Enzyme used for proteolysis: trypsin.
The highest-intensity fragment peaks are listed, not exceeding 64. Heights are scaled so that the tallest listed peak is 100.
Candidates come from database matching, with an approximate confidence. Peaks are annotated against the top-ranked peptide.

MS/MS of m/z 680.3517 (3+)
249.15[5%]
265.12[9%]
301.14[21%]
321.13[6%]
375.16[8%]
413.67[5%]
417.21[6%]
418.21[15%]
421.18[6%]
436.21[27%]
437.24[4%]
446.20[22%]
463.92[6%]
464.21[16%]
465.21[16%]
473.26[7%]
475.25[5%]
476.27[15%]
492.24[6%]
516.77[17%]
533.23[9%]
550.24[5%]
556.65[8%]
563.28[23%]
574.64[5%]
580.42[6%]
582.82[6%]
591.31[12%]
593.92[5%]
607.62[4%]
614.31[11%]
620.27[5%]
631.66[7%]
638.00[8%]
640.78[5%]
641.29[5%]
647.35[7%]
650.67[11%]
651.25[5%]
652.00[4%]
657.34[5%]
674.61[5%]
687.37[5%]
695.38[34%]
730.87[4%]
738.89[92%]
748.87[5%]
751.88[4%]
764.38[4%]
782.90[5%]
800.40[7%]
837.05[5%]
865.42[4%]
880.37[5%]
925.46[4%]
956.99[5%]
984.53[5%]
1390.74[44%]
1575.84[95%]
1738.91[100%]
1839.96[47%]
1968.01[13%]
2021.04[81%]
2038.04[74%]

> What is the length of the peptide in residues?
Residues: 19.

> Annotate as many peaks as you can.
1738.91: y15 | 1575.84: y14 | 738.89: y13^2 | 1839.96: y16 | 695.38: y12^2 | 563.28: b6 | 446.20: b5-H2O | 301.14: b4 | 516.77: y9^2 | 464.21: b5 | 476.27: y4 | 1968.01: y18 | 591.31: y5 | 265.12: internal TY

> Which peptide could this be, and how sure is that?
AGATYVSPFLGRLDDISTR
Assignment confidence: confident

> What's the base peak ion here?
The peak at m/z 1738.91 is y15: the last 15 residues (YVSPFLGRLDDISTR), charge 1+.